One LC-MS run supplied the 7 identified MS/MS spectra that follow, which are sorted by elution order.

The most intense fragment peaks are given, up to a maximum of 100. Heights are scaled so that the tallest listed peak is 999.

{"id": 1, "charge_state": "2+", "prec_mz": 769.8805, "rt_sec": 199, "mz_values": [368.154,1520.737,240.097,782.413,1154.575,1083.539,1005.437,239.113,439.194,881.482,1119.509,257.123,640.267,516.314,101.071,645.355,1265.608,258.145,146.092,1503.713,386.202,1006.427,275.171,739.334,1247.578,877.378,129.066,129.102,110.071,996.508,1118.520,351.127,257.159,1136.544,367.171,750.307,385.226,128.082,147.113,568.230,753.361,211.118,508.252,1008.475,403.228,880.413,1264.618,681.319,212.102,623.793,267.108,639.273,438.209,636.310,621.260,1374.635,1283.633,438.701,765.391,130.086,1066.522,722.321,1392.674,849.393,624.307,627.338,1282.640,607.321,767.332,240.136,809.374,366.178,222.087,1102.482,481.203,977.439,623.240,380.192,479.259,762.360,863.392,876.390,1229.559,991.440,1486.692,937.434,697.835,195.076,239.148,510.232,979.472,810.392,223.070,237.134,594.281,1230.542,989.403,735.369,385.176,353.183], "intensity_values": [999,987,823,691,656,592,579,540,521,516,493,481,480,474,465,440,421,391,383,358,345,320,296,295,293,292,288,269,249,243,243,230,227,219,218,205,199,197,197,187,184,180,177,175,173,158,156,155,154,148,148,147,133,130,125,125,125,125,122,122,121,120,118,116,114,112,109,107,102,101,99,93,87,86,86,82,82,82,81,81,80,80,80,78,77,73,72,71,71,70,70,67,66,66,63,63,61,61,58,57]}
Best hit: QQQASDVHELQQK (0.99)
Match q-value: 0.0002; Order not fixed by the main ion series: none
Peak assignments: a1+ = 101.071, immonium H = 110.071, y1-H2O+ = 129.102, y1-NH3+ = 130.086, y1+ = 147.113, VH internal = 237.134, b2-H2O+ = 239.113, b2-NH3+ = 240.097, b2+ = 257.123, y2-H2O+ = 257.159, y2-NH3+ = 258.145, HE internal = 267.108, y2+ = 275.171, VHE internal = 366.178, b3-H2O+ = 367.171, b3-NH3+ = 368.154, HEL internal = 380.192, y3-NH3+ = 386.202, y3+ = 403.228, b4-H2O+ = 438.209, b8-H2O++ = 438.701, b4-NH3+ = 439.194, VHEL internal = 479.259, DVHE internal = 481.203, HELQ internal = 508.252, y4+ = 516.314, b11-H2O++ = 623.793, y5-H2O+ = 627.338, b6-H2O+ = 640.267, y5+ = 645.355, b7-H2O+ = 739.334, y6-NH3+ = 765.391, y6+ = 782.413, b8-H2O+ = 876.390, b8-NH3+ = 877.378, y7+ = 881.482, y8-NH3+ = 979.472, y8+ = 996.508, b9-H2O+ = 1005.437, b9-NH3+ = 1006.427, y9-NH3+ = 1066.522, y9+ = 1083.539, b10-H2O+ = 1118.520, b10-NH3+ = 1119.509, y10+ = 1154.575, y11-H2O+ = 1264.618, y11-NH3+ = 1265.608, y11+ = 1282.640, y11+ 13C = 1283.633, b12-H2O+ = 1374.635

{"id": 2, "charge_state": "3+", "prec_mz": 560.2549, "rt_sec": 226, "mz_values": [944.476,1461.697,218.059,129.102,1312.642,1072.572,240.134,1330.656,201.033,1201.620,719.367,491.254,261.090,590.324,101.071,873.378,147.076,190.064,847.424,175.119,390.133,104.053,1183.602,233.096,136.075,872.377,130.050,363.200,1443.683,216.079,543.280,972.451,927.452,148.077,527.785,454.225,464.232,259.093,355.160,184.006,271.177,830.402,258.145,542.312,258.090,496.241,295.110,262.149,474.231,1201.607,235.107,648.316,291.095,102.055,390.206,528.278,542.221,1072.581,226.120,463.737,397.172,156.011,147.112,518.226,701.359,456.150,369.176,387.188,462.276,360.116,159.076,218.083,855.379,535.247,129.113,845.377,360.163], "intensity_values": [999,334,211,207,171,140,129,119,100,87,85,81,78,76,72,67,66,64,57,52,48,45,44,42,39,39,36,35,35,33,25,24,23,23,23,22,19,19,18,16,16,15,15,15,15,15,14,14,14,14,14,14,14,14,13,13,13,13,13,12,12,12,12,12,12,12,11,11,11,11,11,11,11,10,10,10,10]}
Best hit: GC[Carbamidomethyl]MEEKPQEVQTSR (0.99)
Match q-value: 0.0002; Order not fixed by the main ion series: G1-C2
Peak assignments: immonium Q = 101.071, immonium E = 102.055, immonium M = 104.053, immonium R = 129.113, y1+ = 175.119, a2+ = 190.064, b2+ = 218.059, PQ internal = 226.120, ME-CO internal = 233.096, EK-H2O internal = 240.134, EK internal = 258.145, EE internal = 259.093, ME internal = 261.090, y2+ = 262.149, PQE internal = 355.160, y3+ = 363.200, EEK-H2O internal = 369.176, EEK internal = 387.188, MEE internal = 390.133, y8-H2O++ = 463.737, y8-NH3++ = 464.232, y4-NH3+ = 474.231, y4+ = 491.254, MEEK internal = 518.226, y9-H2O++ = 527.785, y9-NH3++ = 528.278, y5+ = 590.324, y6-H2O+ = 701.359, y6+ = 719.367, y7-NH3+ = 830.402, y7+ = 847.424, y8-NH3+ = 927.452, y8+ = 944.476, y9+ = 1072.572, y10-H2O+ = 1183.602, y10+ = 1201.620, y11-H2O+ = 1312.642, y11+ = 1330.656, y12-H2O+ = 1443.683, y12+ = 1461.697

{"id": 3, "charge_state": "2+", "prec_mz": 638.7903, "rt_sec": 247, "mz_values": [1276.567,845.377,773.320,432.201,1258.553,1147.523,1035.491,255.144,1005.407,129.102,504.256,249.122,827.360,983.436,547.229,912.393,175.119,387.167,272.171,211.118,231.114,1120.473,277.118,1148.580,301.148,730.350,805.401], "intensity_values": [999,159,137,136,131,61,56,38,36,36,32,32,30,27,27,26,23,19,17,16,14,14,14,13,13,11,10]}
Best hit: EFARPEDC[Carbamidomethyl]PR (0.99)
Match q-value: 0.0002; Order not fixed by the main ion series: A3-R4, P5-E6
Peak assignments: y1+ = 175.119, a2+ = 249.122, y2-NH3+ = 255.144, y2+ = 272.171, b2+ = 277.118, y6++ = 387.167, y3+ = 432.201, b4+ = 504.256, y4+ = 547.229, b6+ = 730.350, y6+ = 773.320, b7-H2O+ = 827.360, b7+ = 845.377, y7-NH3+ = 912.393, y8-NH3+ = 983.436, b8+ = 1005.407, y9+ = 1147.523, parent+ = 1276.567

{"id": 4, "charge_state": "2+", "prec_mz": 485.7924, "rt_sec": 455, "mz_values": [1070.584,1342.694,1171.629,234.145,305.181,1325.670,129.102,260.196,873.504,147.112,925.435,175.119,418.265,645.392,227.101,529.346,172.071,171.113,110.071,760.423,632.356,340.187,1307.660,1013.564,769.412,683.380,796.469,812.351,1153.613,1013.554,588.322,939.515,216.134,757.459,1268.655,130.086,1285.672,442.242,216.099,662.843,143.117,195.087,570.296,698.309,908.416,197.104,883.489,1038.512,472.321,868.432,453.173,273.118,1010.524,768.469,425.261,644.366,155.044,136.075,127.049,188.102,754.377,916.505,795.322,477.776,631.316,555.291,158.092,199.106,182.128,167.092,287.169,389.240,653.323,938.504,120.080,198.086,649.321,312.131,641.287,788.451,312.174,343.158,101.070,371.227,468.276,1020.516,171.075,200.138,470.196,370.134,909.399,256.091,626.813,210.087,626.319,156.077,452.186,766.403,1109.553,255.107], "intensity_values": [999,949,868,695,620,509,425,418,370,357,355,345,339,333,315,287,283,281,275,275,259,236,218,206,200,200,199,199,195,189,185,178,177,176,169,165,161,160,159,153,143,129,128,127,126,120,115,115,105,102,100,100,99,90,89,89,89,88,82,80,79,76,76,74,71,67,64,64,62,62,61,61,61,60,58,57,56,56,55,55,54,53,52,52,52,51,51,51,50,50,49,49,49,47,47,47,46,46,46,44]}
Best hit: GRLDQLLR (0.90)
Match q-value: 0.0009; Order not fixed by the main ion series: G1-R2
Peak assignments: immonium Q = 101.070, y1-NH3+ = 158.092, y1+ = 175.119, b2-NH3+ = 197.104, b4+ = 442.242, y4+ = 529.346, b5+ = 570.296, y5+ = 644.366, b6+ = 683.380, y6+ = 757.459, a7+ = 768.469, b7+ = 796.469

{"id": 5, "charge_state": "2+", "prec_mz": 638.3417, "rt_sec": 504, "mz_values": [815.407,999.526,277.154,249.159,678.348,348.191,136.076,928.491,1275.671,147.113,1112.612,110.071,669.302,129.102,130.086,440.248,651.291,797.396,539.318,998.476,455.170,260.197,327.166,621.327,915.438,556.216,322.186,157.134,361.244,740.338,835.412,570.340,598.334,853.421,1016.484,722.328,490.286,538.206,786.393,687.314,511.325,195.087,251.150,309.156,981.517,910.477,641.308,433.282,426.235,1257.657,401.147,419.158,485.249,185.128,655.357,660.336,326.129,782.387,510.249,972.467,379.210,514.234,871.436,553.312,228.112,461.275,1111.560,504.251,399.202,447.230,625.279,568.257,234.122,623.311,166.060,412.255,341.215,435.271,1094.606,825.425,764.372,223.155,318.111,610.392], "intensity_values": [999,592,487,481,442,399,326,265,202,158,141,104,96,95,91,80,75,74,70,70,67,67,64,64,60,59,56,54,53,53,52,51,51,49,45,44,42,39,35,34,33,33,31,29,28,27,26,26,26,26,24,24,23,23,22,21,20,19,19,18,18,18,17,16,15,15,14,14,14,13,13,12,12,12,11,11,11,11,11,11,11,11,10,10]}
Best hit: YLAIHGMETLK (0.99)
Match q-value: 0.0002; Order not fixed by the main ion series: none
Peak assignments: immonium H = 110.071, y1-H2O+ = 129.102, y1-NH3+ = 130.086, immonium Y = 136.076, y1+ = 147.113, LA-CO internal = 157.134, LA internal = 185.128, HG internal = 195.087, IH-CO internal = 223.155, a2+ = 249.159, IH internal = 251.150, y2+ = 260.197, b2+ = 277.154, GME internal = 318.111, AIH internal = 322.186, HGM internal = 326.129, b3+ = 348.191, y3+ = 361.244, AIHG internal = 379.210, y7-H2O++ = 399.202, GMET internal = 419.158, a4+ = 433.282, LAIH internal = 435.271, HGME internal = 455.170, b4+ = 461.275, y4+ = 490.286, a5+ = 570.340, b5+ = 598.334, y5+ = 621.327, b6+ = 655.357, y6-H2O+ = 660.336, y6+ = 678.348, b7+ = 786.393, y7-H2O+ = 797.396, y7+ = 815.407, y8-H2O+ = 910.477, b8+ = 915.438, y8+ = 928.491, y9-H2O+ = 981.517, b9-H2O+ = 998.476, y9+ = 999.526, b9+ = 1016.484, y10-H2O+ = 1094.606, b10-H2O+ = 1111.560, y10+ = 1112.612, parent+ = 1275.671

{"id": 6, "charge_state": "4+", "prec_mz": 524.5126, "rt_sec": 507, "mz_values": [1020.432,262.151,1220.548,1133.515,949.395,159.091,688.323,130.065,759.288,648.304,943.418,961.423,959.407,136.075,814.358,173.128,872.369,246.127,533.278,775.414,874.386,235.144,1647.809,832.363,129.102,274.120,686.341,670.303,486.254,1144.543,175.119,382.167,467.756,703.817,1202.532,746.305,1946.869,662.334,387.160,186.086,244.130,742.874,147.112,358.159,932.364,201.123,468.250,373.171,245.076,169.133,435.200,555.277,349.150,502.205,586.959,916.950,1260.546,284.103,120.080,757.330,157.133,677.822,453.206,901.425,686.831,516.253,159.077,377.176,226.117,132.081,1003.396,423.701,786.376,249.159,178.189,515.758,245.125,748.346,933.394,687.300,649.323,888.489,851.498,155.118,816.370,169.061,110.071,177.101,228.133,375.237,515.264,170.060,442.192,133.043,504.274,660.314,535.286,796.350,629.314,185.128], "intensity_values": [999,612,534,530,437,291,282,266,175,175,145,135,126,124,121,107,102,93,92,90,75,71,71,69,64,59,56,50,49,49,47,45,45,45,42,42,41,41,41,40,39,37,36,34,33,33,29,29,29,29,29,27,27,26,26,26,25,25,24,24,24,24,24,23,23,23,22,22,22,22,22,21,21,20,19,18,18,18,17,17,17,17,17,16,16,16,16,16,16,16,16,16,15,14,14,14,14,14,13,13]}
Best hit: VYGQYLNLDKDHNGMLSK (0.90)
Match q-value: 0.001; Order not fixed by the main ion series: V1-Y2, G3-Q4, D11-H12, G14-S17
Peak assignments: immonium H = 110.071, y1-H2O+ = 129.102, immonium Y = 136.075, y1+ = 147.112, a2+ = 235.144, b2-H2O+ = 245.125, y9++ = 515.264, y5+ = 535.286, y11++ = 629.314, y6+ = 649.323, y12-NH3++ = 677.822, y12++ = 686.341, y13++ = 742.874, y8+ = 901.425, y16++ = 916.950, y10+ = 1144.543, y14+ = 1647.809

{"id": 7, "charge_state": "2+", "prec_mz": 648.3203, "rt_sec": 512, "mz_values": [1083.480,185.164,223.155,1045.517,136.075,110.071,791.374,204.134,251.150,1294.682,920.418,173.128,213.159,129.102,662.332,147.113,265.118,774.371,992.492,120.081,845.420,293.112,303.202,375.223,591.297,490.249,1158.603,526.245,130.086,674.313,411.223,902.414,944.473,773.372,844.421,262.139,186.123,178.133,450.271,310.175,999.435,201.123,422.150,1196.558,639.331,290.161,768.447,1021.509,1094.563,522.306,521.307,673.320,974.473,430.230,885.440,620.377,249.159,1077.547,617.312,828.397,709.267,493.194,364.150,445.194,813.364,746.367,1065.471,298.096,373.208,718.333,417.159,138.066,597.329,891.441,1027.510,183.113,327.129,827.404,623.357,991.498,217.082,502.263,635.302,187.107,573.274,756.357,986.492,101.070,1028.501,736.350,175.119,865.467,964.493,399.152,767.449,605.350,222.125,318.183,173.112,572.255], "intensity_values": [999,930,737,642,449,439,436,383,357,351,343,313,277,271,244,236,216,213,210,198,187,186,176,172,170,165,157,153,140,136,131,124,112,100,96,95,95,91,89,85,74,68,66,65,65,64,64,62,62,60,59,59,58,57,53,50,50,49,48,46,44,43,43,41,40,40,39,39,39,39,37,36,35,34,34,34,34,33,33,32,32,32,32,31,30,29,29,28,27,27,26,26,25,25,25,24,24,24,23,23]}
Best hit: VIYEEATDLDK (0.99)
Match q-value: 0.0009; Order not fixed by the main ion series: none
Peak assignments: y1-H2O+ = 129.102, y1-NH3+ = 130.086, immonium Y = 136.075, y1+ = 147.113, a2+ = 185.164, b2+ = 213.159, y2+ = 262.139, y3+ = 375.223, EATD internal = 417.159, TDLD internal = 445.194, y4+ = 490.249, YEEA internal = 493.194, y5+ = 591.297, y6+ = 662.332, y7-H2O+ = 773.372, y7+ = 791.374, y8-H2O+ = 902.414, y8+ = 920.418, y9-H2O+ = 1065.471, y9+ = 1083.480, y10+ = 1196.558

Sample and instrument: Protease: trypsin. Measurements were performed with Orbitrap Fusion Lumos as the instrument.